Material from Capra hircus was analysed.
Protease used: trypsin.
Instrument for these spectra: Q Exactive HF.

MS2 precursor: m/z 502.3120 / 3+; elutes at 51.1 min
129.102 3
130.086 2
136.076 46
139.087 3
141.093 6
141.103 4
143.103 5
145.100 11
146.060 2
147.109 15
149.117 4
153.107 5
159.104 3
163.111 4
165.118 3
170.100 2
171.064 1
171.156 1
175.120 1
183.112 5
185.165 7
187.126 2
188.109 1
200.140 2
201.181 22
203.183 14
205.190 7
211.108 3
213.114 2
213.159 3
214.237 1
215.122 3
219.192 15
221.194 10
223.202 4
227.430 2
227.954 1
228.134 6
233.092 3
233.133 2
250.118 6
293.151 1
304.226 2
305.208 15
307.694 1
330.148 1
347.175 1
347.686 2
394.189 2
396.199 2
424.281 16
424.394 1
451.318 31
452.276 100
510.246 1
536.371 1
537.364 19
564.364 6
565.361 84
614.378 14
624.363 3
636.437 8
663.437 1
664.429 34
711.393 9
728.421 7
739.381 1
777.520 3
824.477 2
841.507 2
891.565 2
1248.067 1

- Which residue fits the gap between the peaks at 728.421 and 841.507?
  The separation is 113.086, consistent with leucine or isoleucine (L/I) at residue mass 113.084.

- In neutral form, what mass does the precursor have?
  The neutral mass is 1503.914 Da, from (m/z − 1.00728) × 3.

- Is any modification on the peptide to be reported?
  Yes. What should be reported: an iTRAQ 8-plex tag on the N-terminus and an iTRAQ 8-plex tag on K7.

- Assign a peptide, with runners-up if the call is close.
  (+304.21)-FLVLNYK(+304.21)
Confidence: very strong, 99%

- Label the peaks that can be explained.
  y1 +K(+304.21) at 451.318, y2 +Y at 614.378, y2(2+) at 307.694, y3 +N at 728.421, y4 +L at 841.507, b1 +(+304.21)-F at 452.276, b2 +L at 565.361, b3 +V at 664.429, b4 +L at 777.520, b5 +N at 891.565, y3-NH3 at 711.393, y4-NH3 at 824.477, a1 at 424.281, a2 at 537.364, a3 at 636.437, LV-CO internal at 185.165, LN-CO internal at 200.140, LV internal at 213.159, LN internal at 228.134, imm. Y at 136.076

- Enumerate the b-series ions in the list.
  b1, b2, b3, b4 and b5.